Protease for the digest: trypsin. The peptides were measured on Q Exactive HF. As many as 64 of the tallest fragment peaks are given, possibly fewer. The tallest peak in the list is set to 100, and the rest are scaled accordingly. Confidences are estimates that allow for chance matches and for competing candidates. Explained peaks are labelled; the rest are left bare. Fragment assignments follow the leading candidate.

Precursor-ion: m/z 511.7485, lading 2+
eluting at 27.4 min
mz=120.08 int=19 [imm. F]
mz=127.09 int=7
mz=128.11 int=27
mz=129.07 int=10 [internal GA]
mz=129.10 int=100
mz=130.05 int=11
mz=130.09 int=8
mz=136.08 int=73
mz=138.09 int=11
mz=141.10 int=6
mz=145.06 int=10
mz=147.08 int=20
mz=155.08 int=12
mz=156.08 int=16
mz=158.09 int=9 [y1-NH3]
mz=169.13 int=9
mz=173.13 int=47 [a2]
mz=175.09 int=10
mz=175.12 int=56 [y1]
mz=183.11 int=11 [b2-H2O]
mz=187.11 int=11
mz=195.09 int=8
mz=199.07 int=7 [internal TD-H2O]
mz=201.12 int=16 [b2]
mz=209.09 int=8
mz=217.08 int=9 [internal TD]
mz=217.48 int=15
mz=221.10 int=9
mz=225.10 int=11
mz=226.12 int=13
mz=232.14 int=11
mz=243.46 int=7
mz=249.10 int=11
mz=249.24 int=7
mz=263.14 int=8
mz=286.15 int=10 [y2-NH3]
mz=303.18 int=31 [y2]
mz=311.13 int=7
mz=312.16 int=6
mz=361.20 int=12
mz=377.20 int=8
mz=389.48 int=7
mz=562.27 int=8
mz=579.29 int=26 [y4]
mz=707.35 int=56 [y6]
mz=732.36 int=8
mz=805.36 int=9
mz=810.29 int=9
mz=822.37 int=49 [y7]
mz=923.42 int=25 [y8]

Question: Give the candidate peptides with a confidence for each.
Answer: VTDGAFEQR [99%]

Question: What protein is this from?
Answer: NADH-ubiquinone oxidoreductase (AFUA_5G02080, Q4WE81, Aspergillus fumigatus), residues 206 to 214; number of other genes with the same peptide: 1.

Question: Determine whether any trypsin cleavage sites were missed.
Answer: Zero.